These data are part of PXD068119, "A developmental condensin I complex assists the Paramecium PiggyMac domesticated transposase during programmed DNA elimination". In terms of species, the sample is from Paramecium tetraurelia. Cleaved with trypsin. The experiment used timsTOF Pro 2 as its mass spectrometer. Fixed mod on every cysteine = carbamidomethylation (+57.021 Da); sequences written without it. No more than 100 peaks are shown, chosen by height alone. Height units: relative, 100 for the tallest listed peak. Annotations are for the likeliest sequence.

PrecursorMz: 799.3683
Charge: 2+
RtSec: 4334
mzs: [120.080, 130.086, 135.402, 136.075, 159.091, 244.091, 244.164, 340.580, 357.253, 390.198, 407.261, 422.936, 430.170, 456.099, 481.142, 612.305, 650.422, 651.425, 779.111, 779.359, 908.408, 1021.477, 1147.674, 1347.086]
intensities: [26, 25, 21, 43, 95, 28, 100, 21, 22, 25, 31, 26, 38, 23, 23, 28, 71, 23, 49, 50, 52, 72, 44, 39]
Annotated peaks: 390.198 is y3 +NEK, 779.359 is y6 +NFQ, 908.408 is y7 +E, 1021.477 is y8 +L, 244.091 is b2 +EN, 430.170 is b3 +W, 130.086 is y1-NH3, 120.080 is imm. F, 159.091 is imm. W
Call: ENWFLENFQNEK (confident, 99%)
Mods: none; Formula: C73H100N18O23; Theoretical neutral mass: 1596.7209 Da; Precursor error: +0.7 ppm; Source protein: C-CAP/cofactor C-like domain-containing protein (GSPATT00005448001, A0BQ80); Species: Paramecium tetraurelia; Stretches of unproven order: E1-N2, N7-Q9, N10-K12